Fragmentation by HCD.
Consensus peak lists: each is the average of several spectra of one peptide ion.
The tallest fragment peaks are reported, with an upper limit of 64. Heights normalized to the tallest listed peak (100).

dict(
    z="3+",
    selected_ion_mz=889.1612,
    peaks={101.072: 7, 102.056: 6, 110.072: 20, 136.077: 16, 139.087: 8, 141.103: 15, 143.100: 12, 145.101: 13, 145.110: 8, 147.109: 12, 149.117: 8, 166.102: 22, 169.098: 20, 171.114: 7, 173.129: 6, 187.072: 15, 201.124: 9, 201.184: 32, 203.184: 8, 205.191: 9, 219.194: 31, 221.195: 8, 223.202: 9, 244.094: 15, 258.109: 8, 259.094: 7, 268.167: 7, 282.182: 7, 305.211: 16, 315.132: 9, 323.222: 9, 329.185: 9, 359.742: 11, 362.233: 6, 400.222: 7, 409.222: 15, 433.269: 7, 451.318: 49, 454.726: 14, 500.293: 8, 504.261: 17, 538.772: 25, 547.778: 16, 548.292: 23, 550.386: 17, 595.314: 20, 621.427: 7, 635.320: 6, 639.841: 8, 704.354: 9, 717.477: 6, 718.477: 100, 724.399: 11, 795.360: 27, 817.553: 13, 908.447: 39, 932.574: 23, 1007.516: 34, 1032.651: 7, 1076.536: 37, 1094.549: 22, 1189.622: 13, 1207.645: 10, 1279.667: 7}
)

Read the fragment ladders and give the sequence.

The 3+ precursor ion, m/z 889.1612, has neutral mass 2664.462 Da.

Start at 19.018 (water plus a proton) and follow the y series from the C-terminus:
y1 451.318: +432.300 = K(+304.21)
y2 550.386: +99.068 = V
y3 621.427: +71.041 = A
y4 718.477: +97.050 = P
y5 817.553: +99.076 = V
y6 932.574: +115.021 = D
MH+ - last y ion: 1732.90 = a gap, not read here

b series, N-terminal end first, starting from the mass of a proton (1.007):
b1 362.233: +361.226 = G with the terminal +304.21
b2 433.269: +71.036 = A
b3 548.292: +115.023 = D
b4 635.320: +87.028 = S
b(n) 795.360: +160.040 = a gap that could be C + G
b(n) 908.447: +113.087 = L/I
b(n) 1007.516: +99.069 = V
b(n) 1094.549: +87.033 = S
b(n) 1207.645: +113.096 = L/I

Between the cleavages of b 1207.645 and y 932.574, by the precursor mass: 526.26 = a gap, not read here

Sequence with mass gaps: [+304.2054]-GADS{160.040}LVSL{526.26}DVPAVK[+304.2054]. Read L as L or I.

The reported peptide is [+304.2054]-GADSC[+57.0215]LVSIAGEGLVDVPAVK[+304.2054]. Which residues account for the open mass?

160.040: C[+57.0215], 160.031 by calculation
526.26: AGEGLV, 526.275 by calculation
Total: 2664.462 Da calculated, 2664.462 Da from the precursor.

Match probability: 99%
Interpreted peaks: 102.056 = E immonium, 141.103 = int PA-CO, 169.098 = int PA, 171.114 = int GL, 173.129 = int SI-CO, 187.072 = int AD, 201.124 = int SI, 244.094 = int GEG, 258.109 = int AGE, 268.167 = int VPA, 305.211 = intact tag, 315.132 = int AGEG, 329.185 = int SIAG, 359.742 = y4++, 362.233 = b1, 433.269 = b2, 451.318 = y1, 548.292 = b3, 550.386 = y2, 621.427 = y3, 635.320 = b4, 718.477 = y4, 795.360 = b5, 817.553 = y5, 908.447 = b6, 932.574 = y6, 1007.516 = b7, 1076.536 = b8-H2O, 1094.549 = b8, 1189.622 = b9-H2O, 1207.645 = b9